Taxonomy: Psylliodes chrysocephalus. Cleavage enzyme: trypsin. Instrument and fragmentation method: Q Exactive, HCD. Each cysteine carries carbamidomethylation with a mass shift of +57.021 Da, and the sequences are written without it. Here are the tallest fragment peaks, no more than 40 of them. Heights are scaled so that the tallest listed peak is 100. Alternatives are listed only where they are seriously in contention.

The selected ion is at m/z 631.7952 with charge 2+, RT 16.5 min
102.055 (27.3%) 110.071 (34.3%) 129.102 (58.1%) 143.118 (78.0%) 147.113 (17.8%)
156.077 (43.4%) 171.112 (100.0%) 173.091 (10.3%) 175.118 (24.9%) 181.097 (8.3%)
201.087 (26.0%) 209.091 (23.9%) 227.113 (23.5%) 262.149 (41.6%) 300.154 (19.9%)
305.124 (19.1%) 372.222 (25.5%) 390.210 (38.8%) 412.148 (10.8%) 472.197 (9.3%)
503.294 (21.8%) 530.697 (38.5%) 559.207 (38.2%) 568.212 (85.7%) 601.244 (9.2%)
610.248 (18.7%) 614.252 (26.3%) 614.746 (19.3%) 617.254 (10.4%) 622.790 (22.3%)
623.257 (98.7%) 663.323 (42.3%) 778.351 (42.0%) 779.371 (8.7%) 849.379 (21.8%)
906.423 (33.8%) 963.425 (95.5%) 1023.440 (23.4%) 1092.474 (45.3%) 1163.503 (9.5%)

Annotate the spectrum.
* 175.12 = y1
* 262.15 = y2
* 390.21 = y3
* 503.29 = y4
* 663.32 = y5
* 778.35 = y6
* 849.38 = y7
* 906.42 = y8
* 963.43 = y9
* 1092.47 = y10
* 1163.50 = y11
* 171.11 = b2
* 300.15 = b3
* 143.12 = a2
* 622.79 = prec-18(2+)
* 173.09 = internal AE-28
* 201.09 = internal AE
* 102.06 = immonium E

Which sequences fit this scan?
VAEGGADCLQSR (prob. 99%)

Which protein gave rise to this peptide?
Uncharacterized protein (PSYICH_LOCUS5165, A0A9P0CR19), residues 143 to 154.

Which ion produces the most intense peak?
Ion b2 is the peak at m/z 171.112: the first 2 residues (VA), charge 1+.

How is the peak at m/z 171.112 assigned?
The m/z 171.112 peak is b2, meaning the first 2 residues (VA), charge 1+.